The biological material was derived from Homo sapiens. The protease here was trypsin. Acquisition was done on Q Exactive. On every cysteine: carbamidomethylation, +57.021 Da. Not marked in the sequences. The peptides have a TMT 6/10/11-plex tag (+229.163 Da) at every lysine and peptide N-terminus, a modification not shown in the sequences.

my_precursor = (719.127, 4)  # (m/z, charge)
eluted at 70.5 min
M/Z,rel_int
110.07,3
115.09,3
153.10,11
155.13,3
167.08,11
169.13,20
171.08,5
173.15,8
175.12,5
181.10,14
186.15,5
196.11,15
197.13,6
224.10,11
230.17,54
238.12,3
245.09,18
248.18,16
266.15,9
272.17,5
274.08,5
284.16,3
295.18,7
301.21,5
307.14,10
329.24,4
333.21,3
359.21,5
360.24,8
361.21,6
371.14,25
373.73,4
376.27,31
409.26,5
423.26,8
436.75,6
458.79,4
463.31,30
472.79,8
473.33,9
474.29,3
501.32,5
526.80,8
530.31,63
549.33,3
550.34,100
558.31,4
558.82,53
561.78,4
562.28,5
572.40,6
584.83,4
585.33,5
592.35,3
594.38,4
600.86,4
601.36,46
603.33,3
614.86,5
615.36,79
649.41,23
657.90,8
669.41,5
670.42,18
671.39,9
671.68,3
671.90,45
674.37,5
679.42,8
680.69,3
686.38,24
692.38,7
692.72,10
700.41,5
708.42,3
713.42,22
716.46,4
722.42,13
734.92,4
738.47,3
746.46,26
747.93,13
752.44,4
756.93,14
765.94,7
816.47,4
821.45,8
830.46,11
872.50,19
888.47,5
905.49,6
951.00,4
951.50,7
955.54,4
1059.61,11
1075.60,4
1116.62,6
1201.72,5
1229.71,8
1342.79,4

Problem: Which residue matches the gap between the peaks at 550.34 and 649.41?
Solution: The residue matching the gap of 99.07 is valine (V), residue mass 99.07.

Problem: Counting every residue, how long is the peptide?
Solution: 20 residues long.

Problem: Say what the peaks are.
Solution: 169.13 is int PV-CO; 197.13 is int PV; 230.17 is whole tag; 245.09 is int PM[+15.9949]; 266.15 is int PVS-H2O; 284.16 is int PVS; 359.21 is b_1+; 373.73 is y_5++; 376.27 is y_1+; 423.26 is b_3++; 436.75 is y_7-H3PO4++; 463.31 is y_2+; 472.79 is b_4++; 530.31 is b_5++; 550.34 is y_3+; 558.82 is b_6++; 615.36 is b_7++; 649.41 is y_4+; 671.90 is b_8++; 713.42 is b_9-H2O++; 722.42 is b_9++; 746.46 is y_5+; 756.93 is b_10-H2O++; 765.94 is b_10++; 821.45 is b_11-H2O++; 830.46 is b_11++; 872.50 is y_7-H3PO4+; 1059.61 is b_5+; 1116.62 is b_6+; 1201.72 is a_7+; 1229.71 is b_7+; 1342.79 is b_8+

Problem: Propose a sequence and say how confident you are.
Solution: EKEVDGLLTSEPM[+15.9949]GS[+79.9663]PVSSK (prob. 98%)

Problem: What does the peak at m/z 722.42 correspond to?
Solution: The ion at m/z 722.42 is b_9++, corresponding to the first 9 residues (EKEVDGLLT), charge 2+.

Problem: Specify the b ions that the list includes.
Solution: b1, b3, b4, b5, b6, b7, b8, b9, b10 and b11.